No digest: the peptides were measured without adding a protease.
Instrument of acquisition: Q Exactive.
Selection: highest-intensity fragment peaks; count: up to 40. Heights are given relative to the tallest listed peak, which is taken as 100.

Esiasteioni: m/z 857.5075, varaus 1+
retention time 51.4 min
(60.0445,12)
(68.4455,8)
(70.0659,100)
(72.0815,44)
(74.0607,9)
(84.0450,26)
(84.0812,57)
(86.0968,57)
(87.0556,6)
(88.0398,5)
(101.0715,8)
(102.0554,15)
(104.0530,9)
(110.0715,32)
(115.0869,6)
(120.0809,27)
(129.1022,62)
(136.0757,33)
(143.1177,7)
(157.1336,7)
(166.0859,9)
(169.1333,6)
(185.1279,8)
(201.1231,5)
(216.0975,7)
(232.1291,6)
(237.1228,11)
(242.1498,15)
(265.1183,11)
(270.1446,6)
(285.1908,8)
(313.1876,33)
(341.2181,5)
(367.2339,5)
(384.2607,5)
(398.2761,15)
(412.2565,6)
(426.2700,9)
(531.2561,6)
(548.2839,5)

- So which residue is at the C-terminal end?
  Residue: valine (V).

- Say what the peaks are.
  232.1291 = y2 | 185.1279 = b2 | 313.1876 = b4 | 426.2700 = b5 | 157.1336 = a2 | 285.1908 = a4 | 398.2761 = a5 | 242.1498 = internal LAG | 341.2181 = internal AGIV | 72.0815 = imm V | 74.0607 = imm T | 86.0968 = imm L/I | 87.0556 = imm N

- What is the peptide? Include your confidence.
  - ALAGIVTNV | 0.98

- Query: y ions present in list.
  y2.